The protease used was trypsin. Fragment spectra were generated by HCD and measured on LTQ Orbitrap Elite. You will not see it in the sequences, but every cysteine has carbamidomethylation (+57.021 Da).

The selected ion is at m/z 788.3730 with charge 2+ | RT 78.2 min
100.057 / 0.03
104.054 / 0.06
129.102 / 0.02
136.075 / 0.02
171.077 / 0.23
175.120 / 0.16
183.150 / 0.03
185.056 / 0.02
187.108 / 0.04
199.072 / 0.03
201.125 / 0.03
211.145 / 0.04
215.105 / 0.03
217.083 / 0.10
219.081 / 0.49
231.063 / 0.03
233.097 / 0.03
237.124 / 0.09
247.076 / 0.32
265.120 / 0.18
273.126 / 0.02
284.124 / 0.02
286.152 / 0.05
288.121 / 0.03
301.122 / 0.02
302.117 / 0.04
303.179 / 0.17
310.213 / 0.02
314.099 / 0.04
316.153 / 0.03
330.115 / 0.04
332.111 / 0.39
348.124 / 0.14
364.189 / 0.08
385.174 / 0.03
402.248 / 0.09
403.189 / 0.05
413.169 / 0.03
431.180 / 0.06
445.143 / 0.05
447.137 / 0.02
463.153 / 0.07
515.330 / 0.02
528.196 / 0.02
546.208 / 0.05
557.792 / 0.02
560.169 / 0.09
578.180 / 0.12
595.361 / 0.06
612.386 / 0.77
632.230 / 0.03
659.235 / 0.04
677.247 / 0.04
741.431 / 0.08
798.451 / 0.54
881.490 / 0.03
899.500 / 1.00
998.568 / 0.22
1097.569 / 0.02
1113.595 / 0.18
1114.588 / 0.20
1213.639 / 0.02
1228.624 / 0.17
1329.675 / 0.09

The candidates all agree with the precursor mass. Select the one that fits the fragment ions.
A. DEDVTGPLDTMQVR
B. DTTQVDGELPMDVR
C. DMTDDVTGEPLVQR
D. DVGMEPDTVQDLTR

The answer is C.

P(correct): 99%
Identified fragments:
m/z 175.120: y_1
m/z 303.179: y_2
m/z 402.248: y_3
m/z 515.330: y_4
m/z 612.386: y_5
m/z 741.431: y_6
m/z 798.451: y_7
m/z 899.500: y_8
m/z 998.568: y_9
m/z 1113.595: y_10
m/z 1228.624: y_11
m/z 1329.675: y_12
m/z 247.076: b_2
m/z 348.124: b_3
m/z 463.153: b_4
m/z 578.180: b_5
m/z 677.247: b_6
m/z 286.152: y_2-NH3
m/z 595.361: y_5-NH3
m/z 881.490: y_8-H2O
m/z 330.115: b_3-H2O
m/z 445.143: b_4-H2O
m/z 560.169: b_5-H2O
m/z 659.235: b_6-H2O
m/z 219.081: a_2
m/z 183.150: internal PL-CO
m/z 187.108: internal DV-CO
m/z 199.072: internal TD-H2O
m/z 201.125: internal VT
m/z 211.145: internal PL
m/z 215.105: internal DV
m/z 217.083: internal TD
m/z 231.063: internal DD
m/z 233.097: internal MT
m/z 284.124: internal GEP
m/z 288.121: internal TGE
m/z 310.213: internal PLV
m/z 314.099: internal TDD-H2O
m/z 316.153: internal DVT
m/z 332.111: internal TDD
m/z 385.174: internal TGEP
m/z 431.180: internal TDDV
m/z 104.054: M immonium